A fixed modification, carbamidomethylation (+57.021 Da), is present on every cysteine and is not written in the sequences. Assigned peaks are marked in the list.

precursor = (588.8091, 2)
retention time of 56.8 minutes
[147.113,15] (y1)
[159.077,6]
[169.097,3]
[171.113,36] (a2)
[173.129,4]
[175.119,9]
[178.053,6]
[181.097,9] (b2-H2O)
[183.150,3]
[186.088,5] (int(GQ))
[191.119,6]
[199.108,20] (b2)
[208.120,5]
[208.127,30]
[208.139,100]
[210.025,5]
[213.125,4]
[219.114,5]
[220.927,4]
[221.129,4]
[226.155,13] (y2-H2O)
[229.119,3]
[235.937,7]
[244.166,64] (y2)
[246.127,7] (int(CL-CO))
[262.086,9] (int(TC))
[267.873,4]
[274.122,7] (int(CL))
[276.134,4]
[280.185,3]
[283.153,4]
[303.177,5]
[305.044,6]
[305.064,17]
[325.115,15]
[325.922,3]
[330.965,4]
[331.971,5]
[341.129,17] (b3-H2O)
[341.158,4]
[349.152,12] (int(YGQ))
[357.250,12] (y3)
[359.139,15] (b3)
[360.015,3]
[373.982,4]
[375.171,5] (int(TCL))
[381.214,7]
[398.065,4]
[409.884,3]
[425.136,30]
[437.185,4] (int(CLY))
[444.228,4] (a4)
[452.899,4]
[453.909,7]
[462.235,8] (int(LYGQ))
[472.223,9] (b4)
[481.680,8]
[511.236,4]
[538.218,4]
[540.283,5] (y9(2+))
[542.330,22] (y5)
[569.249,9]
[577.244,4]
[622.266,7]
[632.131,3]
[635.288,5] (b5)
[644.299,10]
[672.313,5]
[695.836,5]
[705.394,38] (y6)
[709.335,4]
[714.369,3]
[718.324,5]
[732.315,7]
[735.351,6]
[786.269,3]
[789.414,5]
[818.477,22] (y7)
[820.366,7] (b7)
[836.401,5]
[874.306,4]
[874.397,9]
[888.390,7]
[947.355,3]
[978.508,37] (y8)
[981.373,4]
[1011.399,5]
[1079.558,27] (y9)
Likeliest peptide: PTCLYGQLPK
Estimated confidence: very strong, 99%
Mods: only the fixed ones
Theoretical neutral mass: 1175.6009 Da
Mass error: +2.3 ppm
Intensity explained: 48%
Backbone bonds with an ion: 8 of 9
Measured neutral mass: 1175.604 Da
Stretches of unproven order: G6-Q7

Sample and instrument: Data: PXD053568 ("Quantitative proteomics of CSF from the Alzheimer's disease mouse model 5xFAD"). Biological source: Mus musculus. Sample conditions: material: cerebrospinal fluid. Peptides were produced with trypsin as the protease. Acquisition details: instrument Q Exactive HF, fragmentation HCD.